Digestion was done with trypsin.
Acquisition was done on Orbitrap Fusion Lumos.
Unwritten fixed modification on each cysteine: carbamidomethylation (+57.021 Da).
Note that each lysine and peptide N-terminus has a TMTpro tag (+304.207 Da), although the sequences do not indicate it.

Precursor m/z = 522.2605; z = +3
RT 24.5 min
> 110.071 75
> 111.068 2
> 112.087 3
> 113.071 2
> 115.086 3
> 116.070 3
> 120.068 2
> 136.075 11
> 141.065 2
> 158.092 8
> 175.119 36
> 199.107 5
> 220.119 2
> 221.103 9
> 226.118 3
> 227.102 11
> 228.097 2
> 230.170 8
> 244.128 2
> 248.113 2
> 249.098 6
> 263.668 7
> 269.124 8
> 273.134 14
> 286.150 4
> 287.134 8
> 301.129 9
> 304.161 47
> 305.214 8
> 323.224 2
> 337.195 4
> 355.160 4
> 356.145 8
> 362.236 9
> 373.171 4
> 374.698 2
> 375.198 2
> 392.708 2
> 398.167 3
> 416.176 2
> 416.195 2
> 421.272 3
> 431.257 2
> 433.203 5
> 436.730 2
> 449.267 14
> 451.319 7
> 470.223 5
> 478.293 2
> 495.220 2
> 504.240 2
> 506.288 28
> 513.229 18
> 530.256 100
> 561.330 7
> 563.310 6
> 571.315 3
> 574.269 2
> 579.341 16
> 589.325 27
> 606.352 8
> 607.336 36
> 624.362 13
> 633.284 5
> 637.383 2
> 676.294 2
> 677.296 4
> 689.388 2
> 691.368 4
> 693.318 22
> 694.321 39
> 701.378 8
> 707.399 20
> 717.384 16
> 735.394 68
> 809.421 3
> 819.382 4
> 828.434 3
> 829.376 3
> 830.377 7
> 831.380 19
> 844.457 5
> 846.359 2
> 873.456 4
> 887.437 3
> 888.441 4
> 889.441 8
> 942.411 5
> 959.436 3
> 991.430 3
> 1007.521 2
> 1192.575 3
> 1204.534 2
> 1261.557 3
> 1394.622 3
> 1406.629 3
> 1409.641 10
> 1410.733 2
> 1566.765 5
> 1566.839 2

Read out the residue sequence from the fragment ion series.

Neutral precursor mass: 1563.760 Da, from m/z 522.2605 at charge 3+.

y series, read from the C-terminus, starting from water plus a proton (19.018):
y1 175.119: +156.101 = R
y2 304.161: +129.042 = E
y3 433.203: +129.042 = E
y4 530.256: +97.053 = P
y5 693.318: +163.062 = Y
y6 830.377: +137.059 = H
From the end of the y ladder to the whole peptide (MH+): 734.39 = residues left unassigned

With a proton (1.007) as the starting point, the b ladder from the N-terminus reads:
b1 362.236: +361.229 = G with the terminal +304.21
b2 449.267: +87.031 = S
b3 506.288: +57.021 = G
b4 607.336: +101.048 = T
b5 735.394: +128.058 = Q

The spectrum matches GSGTQHYPEER, whose calculated mass is 1563.760 Da.

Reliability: 0.99
Interpreted peaks:
110.071 immonium H
112.087 immonium R-NH3
136.075 immonium Y
158.092 y1-NH3
175.119 y1
199.107 PE-CO internal
227.102 PE internal
273.134 HY-CO internal
286.150 y2-H2O
287.134 y2-NH3
301.129 HY internal
304.161 y2
305.214 whole tag
356.145 PEE internal
362.236 b1
416.176 y3-NH3
421.272 a2
431.257 b2-H2O
433.203 y3
436.730 b6++
449.267 b2
478.293 a3
506.288 b3
513.229 y4-NH3
530.256 y4
579.341 a4
589.325 b4-H2O
607.336 b4
676.294 y5-NH3
693.318 y5
707.399 a5
717.384 b5-H2O
735.394 b5
830.377 y6